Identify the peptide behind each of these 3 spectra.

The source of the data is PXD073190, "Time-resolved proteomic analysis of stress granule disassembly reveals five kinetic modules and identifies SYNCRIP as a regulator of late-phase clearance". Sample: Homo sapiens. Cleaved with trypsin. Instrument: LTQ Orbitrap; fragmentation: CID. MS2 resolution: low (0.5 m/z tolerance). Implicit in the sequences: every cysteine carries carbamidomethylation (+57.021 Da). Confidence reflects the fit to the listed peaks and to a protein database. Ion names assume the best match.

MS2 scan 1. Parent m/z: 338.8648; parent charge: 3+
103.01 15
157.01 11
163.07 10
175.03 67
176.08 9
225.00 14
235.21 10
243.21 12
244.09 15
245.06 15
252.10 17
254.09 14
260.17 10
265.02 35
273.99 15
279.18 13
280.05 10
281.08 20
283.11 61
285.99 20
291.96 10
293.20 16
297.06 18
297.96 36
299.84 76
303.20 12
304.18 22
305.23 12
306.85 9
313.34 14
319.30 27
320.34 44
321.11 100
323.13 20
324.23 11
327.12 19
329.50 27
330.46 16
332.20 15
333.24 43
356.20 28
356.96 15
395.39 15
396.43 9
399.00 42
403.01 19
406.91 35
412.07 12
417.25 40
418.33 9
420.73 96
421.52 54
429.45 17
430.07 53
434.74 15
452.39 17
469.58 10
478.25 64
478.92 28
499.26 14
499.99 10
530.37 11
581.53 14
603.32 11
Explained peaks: {"b7^2+": 420.73, "b5^2+": 299.84, "y1": 175.03, "y7^2+": 430.07, "precursor-18^3+": 333.24, "y3": 417.25, "b6^2+": 356.20, "y2": 304.18, "y4^2+": 273.99, "b2": 313.34, "y5": 603.32, "b4^2+": 235.21, "y3 M+1": 418.33}
Potential peptides:
* RRVGELER [99%]
Chemical formula: C41H75N17O13
Matched intensity: 31%
Protein: Golgin subfamily A member 2 (GOLGA2, Q08379)
Measured neutral mass: 1013.573 Da

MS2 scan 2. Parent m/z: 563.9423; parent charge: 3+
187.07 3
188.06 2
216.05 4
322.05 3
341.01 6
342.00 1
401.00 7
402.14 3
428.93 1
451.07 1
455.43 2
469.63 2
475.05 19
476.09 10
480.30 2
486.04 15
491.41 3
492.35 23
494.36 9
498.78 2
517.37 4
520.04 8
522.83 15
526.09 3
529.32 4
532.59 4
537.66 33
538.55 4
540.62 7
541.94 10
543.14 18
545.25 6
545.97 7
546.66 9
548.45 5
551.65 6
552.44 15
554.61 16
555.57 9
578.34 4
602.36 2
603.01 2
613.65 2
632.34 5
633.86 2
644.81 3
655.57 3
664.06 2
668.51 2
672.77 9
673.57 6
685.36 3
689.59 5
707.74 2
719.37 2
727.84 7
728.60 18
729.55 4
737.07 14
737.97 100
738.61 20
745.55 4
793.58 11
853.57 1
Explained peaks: {"y14^2+": 737.97, "y10^2+": 522.83, "b7": 793.58, "y6": 672.77, "y8^2+": 401.00, "y6-17": 655.57}
Potential peptides:
* SQSDLDFPGAADIPTR [90%]
Chemical formula: C72H112N20O27
Matched intensity: 27%
Protein: Isoform 3 of Microtubule-associated protein 4 (MAP4, P27816-3)
Measured neutral mass: 1688.805 Da

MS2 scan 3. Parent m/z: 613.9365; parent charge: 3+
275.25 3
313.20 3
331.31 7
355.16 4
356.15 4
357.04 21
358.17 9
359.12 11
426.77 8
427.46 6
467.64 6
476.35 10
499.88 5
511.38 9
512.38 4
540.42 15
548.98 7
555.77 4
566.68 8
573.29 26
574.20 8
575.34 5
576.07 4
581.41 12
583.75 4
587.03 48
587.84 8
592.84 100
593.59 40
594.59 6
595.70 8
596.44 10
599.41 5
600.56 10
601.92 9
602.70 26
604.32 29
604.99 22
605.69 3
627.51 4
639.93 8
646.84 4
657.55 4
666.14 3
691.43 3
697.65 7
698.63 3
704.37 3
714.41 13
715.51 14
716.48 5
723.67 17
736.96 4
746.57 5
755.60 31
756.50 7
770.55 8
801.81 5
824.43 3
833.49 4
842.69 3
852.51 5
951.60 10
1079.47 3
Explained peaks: {"b11^2+": 755.60, "y7^2+": 511.38, "y9^2+": 639.93, "y2": 331.31, "y2-18": 313.20, "y10^2+": 704.37, "b5": 691.43}
Potential peptides:
* RM(ox)EEEQHHWDDRR [90%]
Chemical formula: C74H110N28O26S
Matched intensity: 9%
Protein: Zinc finger RNA-binding protein (ZFR, Q96KR1)
Measured neutral mass: 1838.788 Da